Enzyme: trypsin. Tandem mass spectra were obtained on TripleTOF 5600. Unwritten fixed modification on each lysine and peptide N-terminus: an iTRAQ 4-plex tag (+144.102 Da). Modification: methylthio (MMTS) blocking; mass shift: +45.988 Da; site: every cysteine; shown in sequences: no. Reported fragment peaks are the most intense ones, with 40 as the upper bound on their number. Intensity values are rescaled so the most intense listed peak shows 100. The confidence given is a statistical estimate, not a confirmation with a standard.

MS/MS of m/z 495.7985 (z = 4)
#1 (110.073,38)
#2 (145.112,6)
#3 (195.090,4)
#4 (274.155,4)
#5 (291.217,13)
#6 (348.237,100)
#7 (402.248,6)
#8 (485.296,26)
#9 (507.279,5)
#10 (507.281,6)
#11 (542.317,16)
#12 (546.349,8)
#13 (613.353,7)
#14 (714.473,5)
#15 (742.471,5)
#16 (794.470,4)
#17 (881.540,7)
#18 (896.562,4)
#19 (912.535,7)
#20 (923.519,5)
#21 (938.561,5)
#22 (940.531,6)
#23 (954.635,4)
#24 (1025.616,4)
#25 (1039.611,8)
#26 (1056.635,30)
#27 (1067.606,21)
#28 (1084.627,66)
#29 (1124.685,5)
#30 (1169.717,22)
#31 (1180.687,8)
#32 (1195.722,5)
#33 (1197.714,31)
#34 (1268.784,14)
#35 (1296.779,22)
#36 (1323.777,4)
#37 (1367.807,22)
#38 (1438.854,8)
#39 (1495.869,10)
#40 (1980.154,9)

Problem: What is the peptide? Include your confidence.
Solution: EKPVRGEIVAAGHGK (almost certain)

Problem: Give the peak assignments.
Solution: imm H at 110.073; int GH at 195.090; b1 at 274.155; y1 at 291.217; y2 at 348.237; y3 at 485.296; y4 at 542.317; b2 at 546.349; y5 at 613.353; a4 at 714.473; b4 at 742.471; b5-NH3 at 881.540; b6-NH3 at 938.561; a7 at 1056.635; b7-NH3 at 1067.606; b7 at 1084.627; a8 at 1169.717; b8-NH3 at 1180.687; b8 at 1197.714; a9 at 1268.784; b9 at 1296.779; b10 at 1367.807; b11 at 1438.854; b12 at 1495.869